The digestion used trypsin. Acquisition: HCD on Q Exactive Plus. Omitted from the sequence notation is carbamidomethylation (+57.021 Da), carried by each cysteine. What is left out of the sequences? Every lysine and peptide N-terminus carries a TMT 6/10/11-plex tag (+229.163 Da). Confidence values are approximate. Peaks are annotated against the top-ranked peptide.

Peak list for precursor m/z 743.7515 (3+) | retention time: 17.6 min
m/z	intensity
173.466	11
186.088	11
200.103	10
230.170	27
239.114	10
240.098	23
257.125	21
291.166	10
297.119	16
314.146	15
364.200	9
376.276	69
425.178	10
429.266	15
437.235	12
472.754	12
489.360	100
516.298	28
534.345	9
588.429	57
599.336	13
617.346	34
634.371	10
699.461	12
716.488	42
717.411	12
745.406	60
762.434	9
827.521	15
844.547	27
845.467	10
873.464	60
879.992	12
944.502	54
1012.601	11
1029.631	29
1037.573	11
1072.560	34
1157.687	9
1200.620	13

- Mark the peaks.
  y1 376.276 | y2 489.360 | y3 588.429 | y4 716.488 | y5 844.547 | y7 1029.631 | y8 1157.687 | b3 429.266 | b4 516.298 | b5 617.346 | b6 745.406 | b7 873.464 | b8 944.502 | b9 1072.560 | b10 1200.620 | y4-NH3 699.461 | y5-NH3 827.521 | y7-NH3 1012.601 | b5-H2O 599.336 | a6 717.411 | a7 845.467 | int QG 186.088 | int QA 200.103 | int QQ 257.125 | int QQG 314.146 | tag ion 230.170

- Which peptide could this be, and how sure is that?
  AGASTQQAQQGQQQVLK - near certain, 99%

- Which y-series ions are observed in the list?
  y1, y2, y3, y4, y5, y7 and y8.

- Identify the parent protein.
  ER membrane protein complex subunit 10 (CTHT_0013520, G0S1G5, Chaetomium thermophilum), residues 56 to 72.

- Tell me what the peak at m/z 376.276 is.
  Peak m/z 376.276 -> y1: the last residue (K), charge 1+.

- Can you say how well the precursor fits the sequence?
  The m/z should be 743.7499 in theory, so the error is +2.1 ppm.